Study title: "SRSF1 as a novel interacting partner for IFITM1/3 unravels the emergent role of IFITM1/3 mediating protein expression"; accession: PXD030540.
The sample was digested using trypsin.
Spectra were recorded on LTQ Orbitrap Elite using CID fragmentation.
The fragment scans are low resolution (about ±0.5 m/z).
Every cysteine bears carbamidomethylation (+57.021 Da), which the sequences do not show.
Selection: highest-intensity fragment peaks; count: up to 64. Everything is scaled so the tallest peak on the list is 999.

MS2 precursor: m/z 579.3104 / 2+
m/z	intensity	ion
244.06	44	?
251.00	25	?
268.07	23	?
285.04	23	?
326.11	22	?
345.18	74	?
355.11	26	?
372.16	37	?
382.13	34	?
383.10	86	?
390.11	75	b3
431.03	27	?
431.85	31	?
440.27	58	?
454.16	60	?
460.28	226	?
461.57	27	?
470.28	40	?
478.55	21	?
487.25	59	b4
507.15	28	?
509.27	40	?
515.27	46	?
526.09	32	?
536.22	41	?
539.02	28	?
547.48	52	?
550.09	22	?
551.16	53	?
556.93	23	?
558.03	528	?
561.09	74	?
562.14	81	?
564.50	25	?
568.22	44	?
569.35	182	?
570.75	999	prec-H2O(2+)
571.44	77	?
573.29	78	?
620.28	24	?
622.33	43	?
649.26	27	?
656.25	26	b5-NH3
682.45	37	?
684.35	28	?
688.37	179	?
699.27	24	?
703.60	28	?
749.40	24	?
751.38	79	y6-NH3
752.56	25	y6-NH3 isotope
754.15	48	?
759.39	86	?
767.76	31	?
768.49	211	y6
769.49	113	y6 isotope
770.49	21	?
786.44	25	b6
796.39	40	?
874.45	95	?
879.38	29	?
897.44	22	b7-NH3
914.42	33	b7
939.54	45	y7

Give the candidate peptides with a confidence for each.
AM(ox)K(carb)PWIQPK
Confidence in the match: fairly confident
Other possibilities: -

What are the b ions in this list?
b3, b4, b6 and b7.